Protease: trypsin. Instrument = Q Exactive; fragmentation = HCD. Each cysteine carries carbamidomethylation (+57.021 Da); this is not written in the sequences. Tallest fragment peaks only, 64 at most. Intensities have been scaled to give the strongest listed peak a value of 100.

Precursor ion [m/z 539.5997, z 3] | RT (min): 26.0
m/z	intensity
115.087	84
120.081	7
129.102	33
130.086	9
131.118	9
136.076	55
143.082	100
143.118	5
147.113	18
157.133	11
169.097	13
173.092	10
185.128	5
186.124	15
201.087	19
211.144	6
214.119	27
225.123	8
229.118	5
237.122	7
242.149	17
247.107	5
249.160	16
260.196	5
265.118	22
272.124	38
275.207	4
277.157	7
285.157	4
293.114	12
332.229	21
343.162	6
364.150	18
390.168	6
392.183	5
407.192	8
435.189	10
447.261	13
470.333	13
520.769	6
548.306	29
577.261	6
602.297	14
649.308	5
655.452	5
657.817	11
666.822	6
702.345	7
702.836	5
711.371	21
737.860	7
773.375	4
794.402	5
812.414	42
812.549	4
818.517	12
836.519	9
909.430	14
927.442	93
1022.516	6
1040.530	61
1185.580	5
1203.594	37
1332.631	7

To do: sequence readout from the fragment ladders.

Precursor m/z 539.5997 at 3+ works out to 1615.777 Da neutral mass.

For the y series, read from the C-terminus and start from water plus a proton (19.018):
y1 147.113: +128.095 = K
y2 275.207: +128.094 = K
y3 332.229: +57.022 = G
y4 447.261: +115.032 = D
y5 548.306: +101.045 = T
y6 711.371: +163.065 = Y
y7 812.414: +101.043 = T
y8 927.442: +115.028 = D
y9 1040.530: +113.088 = L/I
y10 1203.594: +163.064 = Y
y11 1332.631: +129.037 = E
Taking the last y ion from MH+ leaves 284.15 = possibly Q + R (order not shown)

The b series goes from the N-terminus, and its starting value is a proton (1.007):
b2 143.082: +142.075 = possibly A + A
b3 214.119: +71.037 = A
b4 285.157: +71.038 = A
b6 577.261: +292.104 = possibly E + Y (order not shown)

What the steps support is [gap 142.075]AAEYLDTYTDGKK; they leave the rest open. Mass does not tell L from I, so L stands for either.

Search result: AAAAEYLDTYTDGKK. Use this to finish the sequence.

AA weighs 142.074, for the gap of 142.075.
Peptide mass: 1615.773 Da (calculated).

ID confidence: 0.99
Ion assignments: 143.082 -> b2, 927.442 -> y8, 115.087 -> a2, 1040.530 -> y9, 136.076 -> Imm-Y, 812.414 -> y7, 272.124 -> int(AAE), 1203.594 -> y10, 129.102 -> y1-H2O, 548.306 -> y5, 214.119 -> b3, 265.118 -> int(TY), 332.229 -> y3, 711.371 -> y6, 201.087 -> int(AE), 364.150 -> int(AEY), 147.113 -> y1, 249.160 -> int(YL-CO), 186.124 -> a3, 602.297 -> y10²⁺, 909.430 -> y8-H2O, 447.261 -> y4, 293.114 -> int(EY), 657.817 -> y11-H2O²⁺, 173.092 -> int(AE-CO), 435.189 -> int(AAEY), 130.086 -> y1-NH3, 277.157 -> int(YL), 737.860 -> y13²⁺, 237.122 -> int(TY-CO), 702.345 -> y12²⁺, 1332.631 -> y11, 1022.516 -> y9-H2O, 520.769 -> y9²⁺, 343.162 -> int(AAAE), 666.822 -> y11²⁺, 577.261 -> b6, 229.118 -> int(LD), 1185.580 -> y10-H2O, 247.107 -> int(TY-H2O), 794.402 -> y7-H2O, 392.183 -> int(YLD), 773.375 -> y14²⁺, 275.207 -> y2, 285.157 -> b4